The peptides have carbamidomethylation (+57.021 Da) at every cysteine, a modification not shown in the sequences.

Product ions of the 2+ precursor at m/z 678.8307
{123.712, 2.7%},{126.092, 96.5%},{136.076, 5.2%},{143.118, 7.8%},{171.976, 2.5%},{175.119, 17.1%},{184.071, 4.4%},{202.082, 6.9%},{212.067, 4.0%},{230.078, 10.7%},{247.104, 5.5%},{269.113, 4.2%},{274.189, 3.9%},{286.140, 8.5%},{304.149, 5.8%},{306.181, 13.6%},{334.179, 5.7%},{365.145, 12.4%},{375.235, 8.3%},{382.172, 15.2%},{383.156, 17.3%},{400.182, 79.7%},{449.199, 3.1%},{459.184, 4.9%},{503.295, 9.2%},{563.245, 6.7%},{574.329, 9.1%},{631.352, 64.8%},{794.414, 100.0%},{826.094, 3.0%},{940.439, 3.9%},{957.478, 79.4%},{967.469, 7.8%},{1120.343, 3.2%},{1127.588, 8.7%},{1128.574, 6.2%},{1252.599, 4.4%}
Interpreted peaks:
y1 +R 175.119
y2 +V 274.189
y3 +T 375.235
y4 +Q 503.295
y5 +A 574.329
y6 +G 631.352
y7 +Y 794.414
y8 +Y 957.478
y9 +K(ac) 1127.588
b2 +ND 230.078
b3 +K(ac) 400.182
b4 +Y 563.245
b2-H2O 212.067
b3-H2O 382.172
b3-NH3 383.156
a2 202.082
internal DK(ac) 286.140
internal K(ac)Y-CO 306.181
internal K(ac)Y 334.179
K(ac)-NH3 immonium 126.092
Y immonium 136.076
K(ac) immonium 143.118
Best candidate: NDK(ac)YYGAQTVR
ID confidence: 0.99
Precursor mass error: -0.1 ppm; Explained intensity: 89%; Backbone bonds with an ion: 9 of 10; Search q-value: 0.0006; From protein: Fumarate hydratase, mitochondrial (FH, P07954); Position in protein: 64-74; Taxon: Homo sapiens; Neutral mass: 1355.647 Da; Order not shown by the fragments: N1-D2

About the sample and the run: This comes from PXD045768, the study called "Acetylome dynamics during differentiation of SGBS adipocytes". Species: Homo sapiens. Sample conditions: strain: SGBS; material: differentiating adipocytes (cells); treatment: adipogenic differentiation; extract: acetyl-lysine immunoaffinity enriched peptides. Digested with trypsin. Which instrument? Q Exactive HF.